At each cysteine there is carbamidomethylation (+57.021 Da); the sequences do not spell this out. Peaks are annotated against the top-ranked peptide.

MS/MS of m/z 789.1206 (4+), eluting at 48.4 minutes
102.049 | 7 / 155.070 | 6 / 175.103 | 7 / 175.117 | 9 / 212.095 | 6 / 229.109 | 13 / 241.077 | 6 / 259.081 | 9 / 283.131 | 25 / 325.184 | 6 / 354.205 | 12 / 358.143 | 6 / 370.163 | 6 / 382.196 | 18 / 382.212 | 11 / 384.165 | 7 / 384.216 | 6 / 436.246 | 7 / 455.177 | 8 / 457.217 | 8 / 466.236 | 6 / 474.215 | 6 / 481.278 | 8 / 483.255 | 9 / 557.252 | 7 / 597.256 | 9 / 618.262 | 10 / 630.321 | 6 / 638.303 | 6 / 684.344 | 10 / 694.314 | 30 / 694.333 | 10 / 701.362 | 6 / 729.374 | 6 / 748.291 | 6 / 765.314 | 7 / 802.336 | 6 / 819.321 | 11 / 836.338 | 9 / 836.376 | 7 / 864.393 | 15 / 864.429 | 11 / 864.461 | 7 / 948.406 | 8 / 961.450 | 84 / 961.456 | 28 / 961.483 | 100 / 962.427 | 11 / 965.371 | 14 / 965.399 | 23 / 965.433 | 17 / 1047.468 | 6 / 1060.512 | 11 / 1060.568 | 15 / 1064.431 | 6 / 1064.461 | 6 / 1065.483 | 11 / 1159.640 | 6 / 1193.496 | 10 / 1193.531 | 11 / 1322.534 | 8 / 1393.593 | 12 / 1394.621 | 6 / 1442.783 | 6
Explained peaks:
  175.117 y1
  694.314 y6
  864.429 y8
  961.483 y9
  618.262 b5
  765.314 b6
  965.399 b8
  1064.461 b9
  1193.496 b10
  229.109 y4-NH3++
  748.291 b6-NH3
  819.321 b7-NH3
  325.184 internal PGIG
  481.278 internal PANVV
Possible peptides:
#1 NPENYFAEVEQAAFTPANVVPGIGYSPDR selected as M+1 (0.30)
#2 NPENYFAEVEQ(deam)AAFTPANVVPGIGYSPDR (0.30)
#3 NPENYFAEVEQAAFTPAN(deam)VVPGIGYSPDR (0.25)
Precursor neutral mass: 3152.453 Da (M+1 peak)

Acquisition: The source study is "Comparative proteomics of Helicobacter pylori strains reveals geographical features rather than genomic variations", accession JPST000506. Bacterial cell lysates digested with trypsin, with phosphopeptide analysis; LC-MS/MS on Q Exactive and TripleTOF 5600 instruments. Recorded for this sample: organism: Helicobacter pylori. The peptides come from proteins digested with trypsin.